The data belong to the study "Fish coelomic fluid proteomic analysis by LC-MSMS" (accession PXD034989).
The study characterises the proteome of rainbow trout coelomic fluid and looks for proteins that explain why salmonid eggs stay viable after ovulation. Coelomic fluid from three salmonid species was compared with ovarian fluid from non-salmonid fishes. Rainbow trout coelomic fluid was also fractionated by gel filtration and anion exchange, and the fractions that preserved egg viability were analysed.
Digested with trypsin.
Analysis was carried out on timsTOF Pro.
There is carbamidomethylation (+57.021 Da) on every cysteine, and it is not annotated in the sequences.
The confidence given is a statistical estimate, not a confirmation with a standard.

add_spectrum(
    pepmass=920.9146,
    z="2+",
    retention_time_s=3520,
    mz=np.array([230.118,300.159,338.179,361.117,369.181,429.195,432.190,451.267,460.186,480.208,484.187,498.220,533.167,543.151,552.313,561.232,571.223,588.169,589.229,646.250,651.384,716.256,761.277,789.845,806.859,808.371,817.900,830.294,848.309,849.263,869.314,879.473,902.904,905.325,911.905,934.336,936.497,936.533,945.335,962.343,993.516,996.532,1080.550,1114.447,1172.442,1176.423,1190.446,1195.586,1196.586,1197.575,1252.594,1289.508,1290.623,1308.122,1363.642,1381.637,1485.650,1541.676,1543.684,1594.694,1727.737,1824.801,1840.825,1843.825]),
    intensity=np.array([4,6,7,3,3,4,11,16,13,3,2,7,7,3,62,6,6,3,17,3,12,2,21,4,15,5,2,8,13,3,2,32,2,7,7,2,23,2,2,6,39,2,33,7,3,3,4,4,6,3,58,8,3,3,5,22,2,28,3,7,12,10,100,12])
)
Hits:
* IDACEGDSGGPMVTLYR, 0.99
Modified residues: only the fixed ones; Monoisotopic mass: 1839.8131 Da; Precursor mass error: +0.8 ppm; Share of listed intensity explained: 85%; Bonds covered: 14 of 16; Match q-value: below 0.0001
Peak labels:
* 300.16 = b3
* 338.18 = y2
* 361.12 = internal ACE
* 432.19 = a4
* 451.27 = y3
* 460.19 = b4
* 552.31 = y4
* 561.23 = a5
* 571.22 = b5-H2O
* 589.23 = b5
* 646.25 = b6
* 651.38 = y5
* 761.28 = b7
* 806.86 = y15(2+)
* 830.29 = b8-H2O
* 848.31 = b8
* 879.47 = y7
* 905.33 = b9
* 911.91 = parent-H2O(2+)
* 936.50 = y8
* 962.34 = b10
* 993.52 = y9
* 1080.55 = y10
* 1172.44 = b12-H2O
* 1190.45 = b12
* 1195.59 = y11
* 1196.59 = y11 iso1
* 1252.59 = y12
* 1289.51 = b13
* 1363.64 = y13-H2O
* 1381.64 = y13
* 1485.65 = b15-H2O
* 1541.68 = y14
* 1594.69 = y15-H2O
* 1727.74 = y16
* 1840.83 = parent